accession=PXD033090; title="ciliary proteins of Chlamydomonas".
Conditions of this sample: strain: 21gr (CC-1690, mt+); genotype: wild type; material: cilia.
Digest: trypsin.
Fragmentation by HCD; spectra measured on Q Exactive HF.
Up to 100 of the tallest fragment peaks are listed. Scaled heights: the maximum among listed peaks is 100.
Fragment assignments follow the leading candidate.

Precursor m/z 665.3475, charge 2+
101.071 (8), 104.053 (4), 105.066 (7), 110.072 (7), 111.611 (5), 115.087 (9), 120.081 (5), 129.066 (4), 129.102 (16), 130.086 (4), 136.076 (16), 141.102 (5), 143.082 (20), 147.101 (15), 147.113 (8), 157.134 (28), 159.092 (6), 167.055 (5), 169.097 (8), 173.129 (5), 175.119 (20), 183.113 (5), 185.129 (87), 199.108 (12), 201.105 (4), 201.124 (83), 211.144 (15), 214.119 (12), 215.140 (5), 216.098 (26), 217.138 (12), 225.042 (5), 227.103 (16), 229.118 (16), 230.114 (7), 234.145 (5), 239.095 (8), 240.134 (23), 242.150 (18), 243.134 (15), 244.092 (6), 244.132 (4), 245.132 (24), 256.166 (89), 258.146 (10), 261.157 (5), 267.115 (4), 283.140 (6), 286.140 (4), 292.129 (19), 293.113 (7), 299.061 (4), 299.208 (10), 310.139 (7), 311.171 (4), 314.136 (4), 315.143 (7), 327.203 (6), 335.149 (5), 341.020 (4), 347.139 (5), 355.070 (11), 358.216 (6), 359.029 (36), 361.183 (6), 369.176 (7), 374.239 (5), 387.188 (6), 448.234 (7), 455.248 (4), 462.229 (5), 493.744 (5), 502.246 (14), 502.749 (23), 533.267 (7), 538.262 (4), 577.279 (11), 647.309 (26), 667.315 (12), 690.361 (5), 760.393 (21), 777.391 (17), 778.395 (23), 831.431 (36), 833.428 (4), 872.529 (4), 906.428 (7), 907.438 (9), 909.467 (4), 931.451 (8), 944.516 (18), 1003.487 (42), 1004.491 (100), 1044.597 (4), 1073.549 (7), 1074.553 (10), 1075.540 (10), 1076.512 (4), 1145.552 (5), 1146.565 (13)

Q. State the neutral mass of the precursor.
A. 1328.680 Da, where the mass equals 2 times (m/z − 1.00728).

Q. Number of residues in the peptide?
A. Its length is 12 residues.

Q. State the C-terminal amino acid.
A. R, arginine.

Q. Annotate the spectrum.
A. 157.134 [a2], 175.119 [y1], 185.129 [b2], 214.119 [int(AAA)], 240.134 [int(AAP)], 256.166 [b3], 299.208 [a4], 311.171 [int(AAAP)], 314.136 [int(PES)], 327.203 [b4], 335.149 [y2], 369.176 [int(AAPE)], 448.234 [y3], 502.246 [y8^2+], 577.279 [y4], 690.361 [y5], 777.391 [y6], 906.428 [y7], 1003.487 [y8], 1145.552 [y10]

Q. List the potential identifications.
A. {"LAAAPESLELC(+57.02)R": 0.99}

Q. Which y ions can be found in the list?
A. y1, y2, y3, y4, y5, y6, y7, y8 and y10.

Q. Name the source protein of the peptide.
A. IC97/Casc1 N-terminal domain-containing protein (CHLRE_14g631200v5, A0A2K3CYR5), residues 726 to 737 (shared; other genes: 1).

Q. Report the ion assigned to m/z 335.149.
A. m/z 335.149 represents y2, namely the last 2 residues (CR), charge 1+.

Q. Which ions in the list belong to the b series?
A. b2, b3 and b4.